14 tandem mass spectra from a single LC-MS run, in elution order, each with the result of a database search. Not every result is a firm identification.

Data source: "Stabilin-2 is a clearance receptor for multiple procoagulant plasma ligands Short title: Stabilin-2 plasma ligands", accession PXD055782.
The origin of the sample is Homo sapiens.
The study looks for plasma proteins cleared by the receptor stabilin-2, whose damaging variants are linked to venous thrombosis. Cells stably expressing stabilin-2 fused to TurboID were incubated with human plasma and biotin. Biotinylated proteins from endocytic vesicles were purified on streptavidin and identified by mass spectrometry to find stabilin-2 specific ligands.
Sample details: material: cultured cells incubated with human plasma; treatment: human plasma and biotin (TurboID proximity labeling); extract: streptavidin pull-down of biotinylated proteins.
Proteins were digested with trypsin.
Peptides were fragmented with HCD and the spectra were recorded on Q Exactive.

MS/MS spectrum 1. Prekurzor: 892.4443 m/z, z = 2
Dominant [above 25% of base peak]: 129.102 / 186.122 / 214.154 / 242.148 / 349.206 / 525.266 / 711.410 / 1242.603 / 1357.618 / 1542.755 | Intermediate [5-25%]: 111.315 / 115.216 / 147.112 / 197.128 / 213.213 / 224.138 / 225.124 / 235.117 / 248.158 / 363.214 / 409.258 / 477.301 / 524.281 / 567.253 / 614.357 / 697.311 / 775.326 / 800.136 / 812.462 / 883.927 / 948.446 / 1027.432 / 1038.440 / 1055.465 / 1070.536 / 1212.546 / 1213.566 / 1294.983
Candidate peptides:
1. QLGKN[+0.9840]GDEETPHKTTK [0.90]
Mods: deamidation on N5
Elemental formula: C74H122N22O29
Calculated mass: 1782.8748 Da
Error: -0.4 ppm
Order not fixed by the main ion series: Q1-L2, G3-K4, G6-D7
Fragment annotation: 129.102: y1-H2O, 147.112: y1, 186.122: int. GK, 214.154: a2, 224.138: b2-H2O, 225.124: b2-NH3, 235.117: int. PH, 242.148: b2, 248.158: y2, 349.206: y3, 363.214: int. PHK, 409.258: b4-H2O, 477.301: y4, 524.281: b5-H2O, 525.266: b5-NH3, 614.357: y5, 697.311: b7-NH3, 711.410: y6, 812.462: y7, 883.927: precursor-NH3++, 1055.465: b10-H2O, 1070.536: y9, 1242.603: y11, 1357.618: y12

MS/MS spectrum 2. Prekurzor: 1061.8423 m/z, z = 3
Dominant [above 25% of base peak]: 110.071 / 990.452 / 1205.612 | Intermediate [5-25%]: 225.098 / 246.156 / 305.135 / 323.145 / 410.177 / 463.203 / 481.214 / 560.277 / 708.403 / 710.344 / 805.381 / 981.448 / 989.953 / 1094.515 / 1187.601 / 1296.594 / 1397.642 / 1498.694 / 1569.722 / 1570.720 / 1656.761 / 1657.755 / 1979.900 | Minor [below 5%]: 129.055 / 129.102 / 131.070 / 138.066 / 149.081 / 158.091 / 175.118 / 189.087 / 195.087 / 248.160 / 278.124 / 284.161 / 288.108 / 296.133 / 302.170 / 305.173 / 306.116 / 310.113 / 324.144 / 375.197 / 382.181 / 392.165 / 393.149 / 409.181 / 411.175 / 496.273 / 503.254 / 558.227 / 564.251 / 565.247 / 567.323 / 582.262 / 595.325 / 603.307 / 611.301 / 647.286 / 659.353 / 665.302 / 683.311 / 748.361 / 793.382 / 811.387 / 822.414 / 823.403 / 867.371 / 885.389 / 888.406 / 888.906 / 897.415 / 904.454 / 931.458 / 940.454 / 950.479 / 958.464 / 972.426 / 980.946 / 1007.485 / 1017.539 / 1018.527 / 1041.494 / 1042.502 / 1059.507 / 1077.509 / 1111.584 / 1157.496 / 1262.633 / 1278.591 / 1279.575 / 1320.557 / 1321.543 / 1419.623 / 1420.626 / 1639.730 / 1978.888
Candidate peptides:
1. LPAPM[+15.9949]GC[+57.0215]PASLHQLMLHC[+57.0215]WQKERNHR [0.35]
Fragment annotation: 110.071: Imm-H, 158.091: y1-NH3, 175.118: y1, 904.454: y13++, 950.479: y7-NH3, 1296.594: y9-NH3

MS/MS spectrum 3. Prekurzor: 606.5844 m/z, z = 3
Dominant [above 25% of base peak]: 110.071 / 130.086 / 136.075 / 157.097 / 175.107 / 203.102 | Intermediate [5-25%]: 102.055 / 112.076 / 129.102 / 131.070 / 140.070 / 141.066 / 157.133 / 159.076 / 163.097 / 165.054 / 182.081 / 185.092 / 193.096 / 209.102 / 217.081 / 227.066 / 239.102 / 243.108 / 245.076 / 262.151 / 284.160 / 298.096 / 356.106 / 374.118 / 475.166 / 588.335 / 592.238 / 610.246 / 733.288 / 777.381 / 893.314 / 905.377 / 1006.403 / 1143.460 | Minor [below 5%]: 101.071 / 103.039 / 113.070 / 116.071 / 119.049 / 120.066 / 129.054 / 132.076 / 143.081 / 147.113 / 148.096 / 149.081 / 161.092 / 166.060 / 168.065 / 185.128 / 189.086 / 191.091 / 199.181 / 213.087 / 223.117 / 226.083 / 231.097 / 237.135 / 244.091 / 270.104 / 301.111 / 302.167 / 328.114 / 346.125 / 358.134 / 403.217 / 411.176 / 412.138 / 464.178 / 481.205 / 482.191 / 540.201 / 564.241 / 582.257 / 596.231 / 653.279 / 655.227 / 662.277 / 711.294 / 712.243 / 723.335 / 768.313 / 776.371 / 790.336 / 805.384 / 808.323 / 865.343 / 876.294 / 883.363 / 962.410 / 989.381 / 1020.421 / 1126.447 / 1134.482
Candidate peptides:
1. TTEDEVHIC[+57.0215]HNQDGY [0.99]
Mods: carbamidomethylation on C9
Elemental formula: C74H108N22O30S
Calculated mass: 1816.7322 Da
Error: -0.5 ppm
Order not fixed by the main ion series: E3-V6, Q12-D13
Fragment annotation: 101.071: Imm-Q, 102.055: Imm-E, 110.071: Imm-H, 136.075: Imm-Y, 175.107: a2, 182.081: y1, 185.092: b2-H2O, 203.102: b2, 239.102: y2, 301.111: int. QDG, 328.114: int. TED-H2O, 346.125: int. TED, 356.106: int. EDE-H2O, 358.134: int. NQD, 374.118: int. EDE, 412.138: int. C[+57.0215]HN, 464.178: y4-H2O, 475.166: int. TEDE, 481.205: int. DEVH, 482.191: y4, 540.201: int. C[+57.0215]HNQ, 596.231: y5, 733.288: y6, 808.323: y13++, 876.294: y7-NH3, 893.314: y7, 989.381: y8-NH3, 1006.403: y8, 1143.460: y9

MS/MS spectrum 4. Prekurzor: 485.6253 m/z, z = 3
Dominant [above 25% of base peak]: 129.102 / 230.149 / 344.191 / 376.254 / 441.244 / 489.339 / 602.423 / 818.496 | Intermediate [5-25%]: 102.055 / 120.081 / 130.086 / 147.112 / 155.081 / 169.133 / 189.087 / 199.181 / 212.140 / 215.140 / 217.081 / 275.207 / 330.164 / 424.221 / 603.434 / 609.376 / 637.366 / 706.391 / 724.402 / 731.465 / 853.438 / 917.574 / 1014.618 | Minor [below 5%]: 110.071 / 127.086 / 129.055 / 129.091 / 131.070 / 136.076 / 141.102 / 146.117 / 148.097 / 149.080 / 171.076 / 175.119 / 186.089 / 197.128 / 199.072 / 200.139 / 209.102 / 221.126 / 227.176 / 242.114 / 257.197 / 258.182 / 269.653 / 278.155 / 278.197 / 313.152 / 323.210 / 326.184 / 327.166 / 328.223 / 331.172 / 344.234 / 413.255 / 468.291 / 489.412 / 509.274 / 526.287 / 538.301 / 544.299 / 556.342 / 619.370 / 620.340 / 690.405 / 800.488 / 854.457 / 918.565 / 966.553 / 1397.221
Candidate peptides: unidentified

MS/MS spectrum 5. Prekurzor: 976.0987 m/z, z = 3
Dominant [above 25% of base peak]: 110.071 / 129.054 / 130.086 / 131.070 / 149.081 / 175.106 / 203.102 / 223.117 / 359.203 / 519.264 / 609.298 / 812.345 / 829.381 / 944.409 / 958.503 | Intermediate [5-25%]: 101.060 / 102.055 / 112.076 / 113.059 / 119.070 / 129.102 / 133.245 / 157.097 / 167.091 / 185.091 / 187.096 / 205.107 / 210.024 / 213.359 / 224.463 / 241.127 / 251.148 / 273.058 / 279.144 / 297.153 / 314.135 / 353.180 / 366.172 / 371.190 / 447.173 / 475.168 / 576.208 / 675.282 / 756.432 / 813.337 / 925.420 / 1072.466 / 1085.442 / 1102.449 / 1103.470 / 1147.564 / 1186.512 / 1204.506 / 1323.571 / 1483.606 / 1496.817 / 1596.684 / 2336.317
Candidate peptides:
1. VYQKTTEDEVHIC[+57.0215]HNQDGYSYPSR [0.90]
Mods: carbamidomethylation on C13
Elemental formula: C125H184N36O44S
Calculated mass: 2925.2988 Da
Error: -8.4 ppm
Order not fixed by the main ion series: V1-K4, E7-H11, G18-Y19, S20-Y21, P22-R24
Fragment annotation: 102.055: Imm-E, 110.071: Imm-H, 359.203: y3, 447.173: int. TTED, 475.168: int. TEDE, 609.298: y5, 829.381: y7, 944.409: y8, 1072.466: y9, 1103.470: y18++, 1186.512: y10, 1204.506: y20++, 1323.571: y11, 1483.606: y12, 1596.684: y13

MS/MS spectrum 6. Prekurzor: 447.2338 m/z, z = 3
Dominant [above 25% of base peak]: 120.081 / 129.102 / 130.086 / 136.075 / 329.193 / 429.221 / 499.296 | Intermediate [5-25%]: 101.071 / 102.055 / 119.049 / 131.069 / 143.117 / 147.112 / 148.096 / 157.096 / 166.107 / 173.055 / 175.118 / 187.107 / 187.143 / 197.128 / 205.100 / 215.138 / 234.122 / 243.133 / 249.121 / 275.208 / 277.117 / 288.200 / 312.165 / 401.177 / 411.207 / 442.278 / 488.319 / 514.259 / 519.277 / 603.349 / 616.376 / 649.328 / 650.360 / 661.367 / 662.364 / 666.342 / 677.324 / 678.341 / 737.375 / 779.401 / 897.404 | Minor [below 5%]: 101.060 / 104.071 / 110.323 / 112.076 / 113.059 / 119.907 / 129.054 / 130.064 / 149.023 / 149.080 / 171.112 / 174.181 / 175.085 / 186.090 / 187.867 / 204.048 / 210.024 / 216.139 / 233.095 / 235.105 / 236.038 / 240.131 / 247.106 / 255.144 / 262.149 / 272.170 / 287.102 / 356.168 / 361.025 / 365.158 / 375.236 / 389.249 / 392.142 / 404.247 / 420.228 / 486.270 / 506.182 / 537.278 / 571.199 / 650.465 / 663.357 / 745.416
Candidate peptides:
1. ERDIYYGIGPR isolated at M+1 [0.99]
Mods: none
Elemental formula: C60H91N17O18
Calculated mass: 1337.6728 Da
Order not fixed by the main ion series: E1-D3
Fragment annotation: 102.055: a1, 136.075: Imm-Y, 175.118: y1, 249.121: b4-NH3++, 255.144: y2-NH3, 272.170: y2, 312.165: y3-NH3, 329.193: y3, 401.177: b3, 442.278: y4, 499.296: y5, 514.259: b4, 649.328: a5, 662.364: y6, 677.324: b5, 897.404: b7

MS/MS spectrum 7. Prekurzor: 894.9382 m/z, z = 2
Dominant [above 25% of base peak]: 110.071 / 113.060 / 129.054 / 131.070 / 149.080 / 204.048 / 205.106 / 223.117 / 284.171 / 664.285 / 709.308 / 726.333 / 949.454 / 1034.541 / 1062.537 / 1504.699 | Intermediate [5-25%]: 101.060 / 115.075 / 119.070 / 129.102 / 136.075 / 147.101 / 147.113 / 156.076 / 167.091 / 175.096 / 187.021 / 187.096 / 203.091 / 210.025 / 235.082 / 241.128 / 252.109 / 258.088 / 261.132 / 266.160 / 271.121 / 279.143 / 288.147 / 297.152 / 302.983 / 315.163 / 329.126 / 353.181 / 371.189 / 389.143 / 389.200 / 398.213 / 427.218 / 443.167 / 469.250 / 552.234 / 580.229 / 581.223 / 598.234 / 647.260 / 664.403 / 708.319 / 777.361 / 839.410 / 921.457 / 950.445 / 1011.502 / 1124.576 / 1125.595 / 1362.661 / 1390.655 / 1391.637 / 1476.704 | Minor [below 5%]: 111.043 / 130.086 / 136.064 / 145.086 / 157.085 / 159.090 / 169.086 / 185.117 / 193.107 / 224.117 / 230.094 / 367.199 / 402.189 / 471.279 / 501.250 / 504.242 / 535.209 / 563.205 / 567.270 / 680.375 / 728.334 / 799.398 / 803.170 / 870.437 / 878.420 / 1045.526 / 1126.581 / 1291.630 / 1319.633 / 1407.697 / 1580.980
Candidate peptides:
1. MRNFDLTAIPC[+57.0215]ANHK isolated at M+1 [0.99]
Mods: carbamidomethylation on C11
Elemental formula: C76H122N24O22S2
Calculated mass: 1786.8607 Da
Order not fixed by the main ion series: M1-R2, F4-D5, P10-C11
Fragment annotation: 110.071: Imm-H, 129.102: y1-H2O, 130.086: y1-NH3, 147.113: y1, 266.160: y2-H2O, 271.121: b2-NH3, 284.171: y2, 288.147: b2, 329.126: int. PC[+57.0215]A, 398.213: y3, 402.189: b3, 443.167: int. PC[+57.0215]AN, 469.250: y4, 580.229: int. PC[+57.0215]ANH, 647.260: b5-NH3, 664.285: b5, 709.308: y6-NH3, 726.333: y6, 777.361: b6, 839.410: y7, 878.420: b7, 921.457: a8, 949.454: b8, 1011.502: y9, 1034.541: a9, 1062.537: b9, 1124.576: y10, 1291.630: a11, 1319.633: b11, 1362.661: a12, 1390.655: b12, 1476.704: a13, 1504.699: b13

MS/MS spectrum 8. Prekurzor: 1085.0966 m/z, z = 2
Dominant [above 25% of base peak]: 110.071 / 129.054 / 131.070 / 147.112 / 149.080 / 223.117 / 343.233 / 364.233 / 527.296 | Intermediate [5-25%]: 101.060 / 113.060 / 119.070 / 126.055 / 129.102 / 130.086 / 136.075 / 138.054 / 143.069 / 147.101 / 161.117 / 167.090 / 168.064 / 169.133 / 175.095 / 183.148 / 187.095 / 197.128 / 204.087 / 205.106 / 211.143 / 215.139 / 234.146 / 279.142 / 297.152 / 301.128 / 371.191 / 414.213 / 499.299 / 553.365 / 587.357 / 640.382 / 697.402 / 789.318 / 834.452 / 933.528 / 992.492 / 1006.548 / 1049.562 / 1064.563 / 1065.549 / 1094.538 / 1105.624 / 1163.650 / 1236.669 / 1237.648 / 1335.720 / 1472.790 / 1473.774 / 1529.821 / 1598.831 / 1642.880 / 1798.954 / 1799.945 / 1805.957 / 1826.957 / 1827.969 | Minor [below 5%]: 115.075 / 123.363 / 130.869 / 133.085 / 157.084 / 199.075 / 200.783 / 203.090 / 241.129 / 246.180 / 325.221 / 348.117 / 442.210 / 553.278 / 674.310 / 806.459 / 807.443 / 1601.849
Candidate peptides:
1. LLHYLGHVMVN[-17.0265]GPTTPIPVK [0.70]
Fragment annotation: 110.071: Imm-H, 129.102: y1-H2O, 130.086: y1-NH3, 136.075: Imm-Y, 147.112: y1, 169.133: int. PV-CO, 183.148: int. PI-CO, 197.128: int. PV, 211.143: int. PI, 246.180: y2, 301.128: int. HY, 325.221: y3-H2O, 343.233: y3, 364.233: b3, 414.213: int. LHY, 499.299: a4, 527.296: b4, 553.365: y5, 640.382: b5, 697.402: b6, 834.452: b7, 933.528: b8, 1006.548: y10, 1064.563: b9, 1105.624: y11, 1163.650: b10, 1236.669: y12, 1335.720: y13, 1472.790: y14, 1529.821: y15, 1598.831: b15-H2O, 1642.880: y16, 1798.954: a17, 1799.945: a17 iso1, 1805.957: y17, 1826.957: b17, 1827.969: b17 iso1

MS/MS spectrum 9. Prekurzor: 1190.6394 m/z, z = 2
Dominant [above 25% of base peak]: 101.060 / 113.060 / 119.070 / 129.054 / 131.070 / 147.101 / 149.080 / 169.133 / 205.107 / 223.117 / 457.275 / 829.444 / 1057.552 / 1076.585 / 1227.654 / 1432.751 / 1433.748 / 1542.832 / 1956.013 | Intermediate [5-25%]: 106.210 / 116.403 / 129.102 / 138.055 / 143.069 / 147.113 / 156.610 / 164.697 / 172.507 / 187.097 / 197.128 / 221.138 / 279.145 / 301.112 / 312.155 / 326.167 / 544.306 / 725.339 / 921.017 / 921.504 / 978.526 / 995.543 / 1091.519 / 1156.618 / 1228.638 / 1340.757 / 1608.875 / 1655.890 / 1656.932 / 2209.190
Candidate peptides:
1. IDPVN[+0.9840]GQITTIAVLDRESPNVK [0.90]
2. IDPVNGQ[+0.9840]ITTIAVLDRESPNVK [0.05]
Mods: deamidation on N5
Elemental formula: C103H174N28O36
Calculated mass: 2379.2646 Da
Error: -0.1 ppm
Order not fixed by the main ion series: I1-D2, G6-Q7, L14-D15, R16-E17, P19-V21
Fragment annotation, assuming the first: 129.102: y1-H2O, 147.113: y1, 301.112: int. N[+0.9840]GQ, 312.155: int. DPV, 326.167: b3, 457.275: y4, 544.306: y5, 725.339: b7, 829.444: y7, 921.017: y17++, 978.526: y18++, 1057.552: y9, 1076.585: y20++, 1156.618: y10, 1227.654: y11, 1340.757: y12, 1542.832: y14, 1655.890: y15, 1956.013: y18

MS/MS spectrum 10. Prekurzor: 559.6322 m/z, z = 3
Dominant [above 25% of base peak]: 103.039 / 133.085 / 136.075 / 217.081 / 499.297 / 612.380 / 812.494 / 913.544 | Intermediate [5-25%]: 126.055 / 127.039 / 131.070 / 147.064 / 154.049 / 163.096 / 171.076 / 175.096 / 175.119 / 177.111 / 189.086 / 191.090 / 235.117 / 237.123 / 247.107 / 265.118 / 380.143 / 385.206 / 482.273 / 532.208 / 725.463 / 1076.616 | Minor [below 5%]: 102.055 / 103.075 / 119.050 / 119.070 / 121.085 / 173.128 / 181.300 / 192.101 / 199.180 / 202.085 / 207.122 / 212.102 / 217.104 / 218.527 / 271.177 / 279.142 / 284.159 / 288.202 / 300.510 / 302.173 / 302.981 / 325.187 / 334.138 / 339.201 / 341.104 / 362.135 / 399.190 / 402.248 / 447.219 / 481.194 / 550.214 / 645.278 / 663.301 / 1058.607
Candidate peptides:
1. LDRSEYTSLIPNLR [0.90]
Mods: none
Elemental formula: C73H121N21O24
Calculated mass: 1675.8893 Da
Error: -8.7 ppm
Order not fixed by the main ion series: L1-E5
Fragment annotation: 102.055: Imm-E, 136.075: Imm-Y, 171.076: int. TS-H2O, 175.119: y1, 189.086: int. TS, 212.102: int. PN, 217.081: int. SE, 237.123: int. YT-CO, 247.107: int. YT-H2O, 265.118: int. YT, 271.177: y2-NH3, 288.202: y2, 325.187: int. IPN, 362.135: int. SEY-H2O, 380.143: int. SEY, 402.248: y3, 481.194: int. SEYT, 482.273: y4-NH3, 499.297: y4, 612.380: y5, 725.463: y6, 812.494: y7, 913.544: y8, 1058.607: y9-H2O, 1076.616: y9

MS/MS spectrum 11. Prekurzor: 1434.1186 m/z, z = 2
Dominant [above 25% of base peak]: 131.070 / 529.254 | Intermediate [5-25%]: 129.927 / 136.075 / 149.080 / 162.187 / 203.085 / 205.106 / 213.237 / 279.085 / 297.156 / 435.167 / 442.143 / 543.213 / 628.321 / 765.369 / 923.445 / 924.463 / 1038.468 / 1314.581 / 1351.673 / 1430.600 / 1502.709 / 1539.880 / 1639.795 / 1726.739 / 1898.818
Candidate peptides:
1. M[+15.9949]MYGVSPWGDSPIDFEDSAHVPC[+57.0215]PR isolated at M+1 [0.45]
2. MM[+15.9949]YGVSPWGDSPIDFEDSAHVPC[+57.0215]PR isolated at M+1 [0.45]
Fragment annotation, assuming the first: 136.075: Imm-Y, 279.085: b2, 435.167: b4-CH4SO, 442.143: b3, 529.254: y4, 543.213: int. PWGDS, 628.321: y5, 765.369: y6, 923.445: y8, 1038.468: y9, 1314.581: y11, 1898.818: y17

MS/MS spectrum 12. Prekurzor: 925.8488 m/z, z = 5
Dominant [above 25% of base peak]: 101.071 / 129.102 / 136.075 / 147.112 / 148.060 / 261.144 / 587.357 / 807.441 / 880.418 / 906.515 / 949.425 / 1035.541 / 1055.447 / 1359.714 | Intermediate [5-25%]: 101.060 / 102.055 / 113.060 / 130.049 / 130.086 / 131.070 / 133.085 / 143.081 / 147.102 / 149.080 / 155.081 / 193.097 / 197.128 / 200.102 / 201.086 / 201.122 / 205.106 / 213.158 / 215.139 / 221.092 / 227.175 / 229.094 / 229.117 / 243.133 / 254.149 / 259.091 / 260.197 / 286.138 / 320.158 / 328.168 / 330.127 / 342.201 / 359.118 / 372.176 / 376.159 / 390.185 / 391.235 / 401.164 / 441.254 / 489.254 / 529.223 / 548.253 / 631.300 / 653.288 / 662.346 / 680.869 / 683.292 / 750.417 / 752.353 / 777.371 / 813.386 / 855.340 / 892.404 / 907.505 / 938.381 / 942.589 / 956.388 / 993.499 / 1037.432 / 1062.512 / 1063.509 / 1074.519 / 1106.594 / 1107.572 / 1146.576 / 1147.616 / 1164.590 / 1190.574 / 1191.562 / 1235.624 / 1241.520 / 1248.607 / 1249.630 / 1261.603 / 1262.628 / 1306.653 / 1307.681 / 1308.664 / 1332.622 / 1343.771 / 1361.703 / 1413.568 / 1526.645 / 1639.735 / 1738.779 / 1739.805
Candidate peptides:
1. SFHYRSQLQNHMLKHQNVRPFVC[+57.0215]TEC[+57.0215]GMEFSQIHHLK isolated at M+1 [0.25]
2. VEEILEQADYLYESGETEKLYQLLTQYKESEDAELLWR isolated at M+1 [0.10]
3. VEEILEQADYLYESGETEKLYQLLTQ[+0.9840]YKESEDAELLWR [0.10]
4. VEEILEQADYLYESGETEKLYQ[+0.9840]LLTQYKESEDAELLWR [0.05]
Fragment annotation, assuming the first: 101.071: Imm-Q, 102.055: Imm-E, 129.102: y1-H2O, 130.086: y1-NH3, 136.075: Imm-Y, 147.112: y1, 260.197: y2, 631.300: b10++, 813.386: b13-NH3++, 1261.603: b10, 1308.664: y11-H2O

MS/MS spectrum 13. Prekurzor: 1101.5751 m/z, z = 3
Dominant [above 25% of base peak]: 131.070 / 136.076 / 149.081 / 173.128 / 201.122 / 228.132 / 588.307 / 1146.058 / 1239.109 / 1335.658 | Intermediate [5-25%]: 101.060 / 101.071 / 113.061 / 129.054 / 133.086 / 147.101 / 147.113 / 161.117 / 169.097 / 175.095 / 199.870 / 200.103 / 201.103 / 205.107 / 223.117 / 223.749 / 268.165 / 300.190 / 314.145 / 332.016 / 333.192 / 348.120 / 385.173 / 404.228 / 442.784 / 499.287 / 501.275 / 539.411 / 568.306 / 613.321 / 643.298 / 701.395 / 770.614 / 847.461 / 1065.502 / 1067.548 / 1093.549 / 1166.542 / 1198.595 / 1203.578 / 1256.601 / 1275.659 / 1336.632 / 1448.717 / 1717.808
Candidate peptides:
1. QIRSLVQANPEVAMDSIIHMTQHISPTQR isolated at M+2 [0.65]
2. QIRSLVQAN[+0.9840]PEVAMDSIIHMTQHISPTQR isolated at M+1 [0.25]
Fragment annotation, assuming the first: 101.071: a1, 300.190: int. SLV, 314.145: int. QAN, 404.228: y3, 501.275: y4, 588.307: y5, 701.395: y6, 1067.548: y9, 1146.058: y20++, 1198.595: y10, 1335.658: y11, 1448.717: y12

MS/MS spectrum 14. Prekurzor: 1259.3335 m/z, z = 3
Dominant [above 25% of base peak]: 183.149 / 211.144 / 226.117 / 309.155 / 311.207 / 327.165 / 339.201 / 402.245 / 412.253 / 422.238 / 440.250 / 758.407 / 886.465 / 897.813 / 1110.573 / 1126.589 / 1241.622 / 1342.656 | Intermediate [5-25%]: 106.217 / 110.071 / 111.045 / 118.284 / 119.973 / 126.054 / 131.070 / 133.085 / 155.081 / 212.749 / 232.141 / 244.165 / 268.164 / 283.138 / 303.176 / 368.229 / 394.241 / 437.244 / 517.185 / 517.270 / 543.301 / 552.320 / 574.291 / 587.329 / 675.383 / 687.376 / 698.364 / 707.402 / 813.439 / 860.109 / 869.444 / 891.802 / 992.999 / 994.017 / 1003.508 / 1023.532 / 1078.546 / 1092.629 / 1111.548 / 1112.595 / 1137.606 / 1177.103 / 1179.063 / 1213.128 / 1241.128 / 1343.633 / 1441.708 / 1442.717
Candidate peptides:
1. LPGATPGLTTVEIVTMSHQALGDVAGRGNEKKPSSVR isolated at M+2 [0.35]
2. LPGATPGLTTVEIVTMSHQALGDVAGRGN[+0.9840]EKKPSSVR isolated at M+1 [0.15]
3. LPGATPGLTTVEIVTMSHQ[+0.9840]ALGDVAGRGNEKKPSSVR isolated at M+1 [0.10]
Fragment annotation, assuming the first: 110.071: Imm-H, 183.149: a2, 211.144: b2, 226.117: int. PGA, 268.164: b3, 311.207: a4, 327.165: int. PGAT, 339.201: b4, 412.253: a5, 422.238: b5-H2O, 440.250: b5, 707.402: b8, 994.017: b20-H2O++, 1137.606: b12, 1213.128: y23++